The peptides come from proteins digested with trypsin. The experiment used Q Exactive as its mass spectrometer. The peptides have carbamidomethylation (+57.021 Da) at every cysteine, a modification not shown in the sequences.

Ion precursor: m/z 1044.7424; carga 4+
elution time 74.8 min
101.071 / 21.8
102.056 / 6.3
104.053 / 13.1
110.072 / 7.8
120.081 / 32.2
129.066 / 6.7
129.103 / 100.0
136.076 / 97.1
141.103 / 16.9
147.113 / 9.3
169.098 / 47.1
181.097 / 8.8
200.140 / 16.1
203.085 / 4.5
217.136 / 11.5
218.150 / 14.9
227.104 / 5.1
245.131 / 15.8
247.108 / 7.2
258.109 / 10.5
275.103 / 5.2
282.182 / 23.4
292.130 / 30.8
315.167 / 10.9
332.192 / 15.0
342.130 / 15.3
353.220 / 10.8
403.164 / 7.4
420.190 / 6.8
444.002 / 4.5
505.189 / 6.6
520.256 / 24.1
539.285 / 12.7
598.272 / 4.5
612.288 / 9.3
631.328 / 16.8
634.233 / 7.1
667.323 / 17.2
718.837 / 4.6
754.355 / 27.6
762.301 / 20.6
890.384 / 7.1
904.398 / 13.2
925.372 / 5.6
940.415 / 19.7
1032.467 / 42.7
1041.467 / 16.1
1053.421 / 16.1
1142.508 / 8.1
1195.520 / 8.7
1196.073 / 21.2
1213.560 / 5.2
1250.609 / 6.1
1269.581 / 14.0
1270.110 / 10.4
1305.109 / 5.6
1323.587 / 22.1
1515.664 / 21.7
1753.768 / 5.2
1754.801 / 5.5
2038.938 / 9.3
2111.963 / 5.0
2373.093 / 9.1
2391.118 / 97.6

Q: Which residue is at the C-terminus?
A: Lysine [K].

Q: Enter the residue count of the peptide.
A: Its length is 40 residues.

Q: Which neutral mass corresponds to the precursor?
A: In daltons, 4174.940, from (m/z − 1.00728) × 4.

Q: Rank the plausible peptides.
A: AAKPEDYEQYQLMAFPAIAGEVTHGSSAATTGESFGMNAK
Confidence: firm, 99%

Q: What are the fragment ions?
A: 147.113 y1; 218.150 y2; 332.192 y3; 520.256 y5; 667.323 y6; 754.355 y7; 940.415 y9; 1041.467 y10; 1142.508 y11; 1213.560 y12; 1515.664 y16; 1753.768 y18; 2038.938 y21; 2391.118 y25; 1196.073 y25²⁺; 1269.581 y26²⁺; 1305.109 y27²⁺; 612.288 b6; 904.398 b8; 1032.467 b9; 1195.520 b10; 598.272 b10²⁺; 1323.587 b11; 718.837 b12²⁺; 129.103 y1-H2O; 200.140 y2-H2O; 315.167 y3-NH3; 2373.093 y25-H2O; 129.066 int AG; 141.103 int PA-CO; 169.098 int PA; 203.085 int MA; 217.136 int LM-CO; 227.104 int PE; 245.131 int LM; 258.109 int EQ; 282.182 int PAI; 292.130 int QY; 342.130 int PED; 353.220 int PAIA; 420.190 int QYQ; 505.189 int PEDY; 539.285 int PAIAGE; 634.233 int PEDYE; 101.071 immonium Q; 102.056 immonium E; 104.053 immonium M; 110.072 immonium H; 120.081 immonium F; 136.076 immonium Y

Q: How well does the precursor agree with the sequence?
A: Against the calculated m/z of 1044.7386, the error is +3.7 ppm.

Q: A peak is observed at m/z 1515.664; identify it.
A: m/z 1515.664 is assigned as y16, that is, the last 16 residues (GSSAATTGESFGMNAK), charge 1+.

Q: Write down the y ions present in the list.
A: y1, y2, y3, y5, y6, y7, y9, y10, y11, y12, y16, y18, y21, y25, y26 and y27.

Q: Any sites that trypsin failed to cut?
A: None.